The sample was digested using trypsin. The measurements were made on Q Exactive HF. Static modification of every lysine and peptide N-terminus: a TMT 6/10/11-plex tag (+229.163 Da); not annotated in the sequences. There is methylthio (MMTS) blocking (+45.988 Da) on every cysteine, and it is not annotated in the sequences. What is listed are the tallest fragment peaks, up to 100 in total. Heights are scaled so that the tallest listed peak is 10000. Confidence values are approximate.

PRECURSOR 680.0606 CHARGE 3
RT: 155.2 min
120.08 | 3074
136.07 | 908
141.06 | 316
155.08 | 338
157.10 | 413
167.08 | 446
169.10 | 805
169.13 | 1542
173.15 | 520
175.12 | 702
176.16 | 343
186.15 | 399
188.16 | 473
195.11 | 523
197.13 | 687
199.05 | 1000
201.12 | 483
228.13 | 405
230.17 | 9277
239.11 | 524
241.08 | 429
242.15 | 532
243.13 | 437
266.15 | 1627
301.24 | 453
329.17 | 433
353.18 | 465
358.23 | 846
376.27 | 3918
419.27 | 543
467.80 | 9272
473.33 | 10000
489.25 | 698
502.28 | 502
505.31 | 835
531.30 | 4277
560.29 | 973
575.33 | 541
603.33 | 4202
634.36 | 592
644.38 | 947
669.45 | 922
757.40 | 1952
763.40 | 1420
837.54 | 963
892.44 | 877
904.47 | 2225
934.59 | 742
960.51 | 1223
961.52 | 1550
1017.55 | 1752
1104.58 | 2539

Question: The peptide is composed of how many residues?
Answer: 16 amino acid residues.

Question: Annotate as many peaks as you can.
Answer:
  376.27 y1+
  473.33 y2+
  669.45 y4+
  837.54 y6+
  419.27 y6++
  934.59 y7+
  467.80 y7++
  358.23 b1+
  502.28 b3+
  603.33 b4+
  757.40 b6+
  904.47 b7+
  1017.55 b8+
  1104.58 b9+
  575.33 a4+
  155.08 internal PG
  169.10 internal PA
  169.13 internal PV-CO
  195.11 internal PP
  197.13 internal PV
  201.12 internal LS
  266.15 internal PPA
  353.18 internal SPPA
  120.08 imm F
  230.17 whole tag

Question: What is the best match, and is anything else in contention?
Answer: QSGTPGFLSPPAPVPK
Confidence in the match: 0.99

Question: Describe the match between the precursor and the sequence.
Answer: By calculation the m/z is 680.0628, which means an error of -3.2 ppm.

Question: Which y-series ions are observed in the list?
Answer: y1, y2, y4, y6 and y7.

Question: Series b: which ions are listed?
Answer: b1, b3, b4, b6, b7, b8 and b9.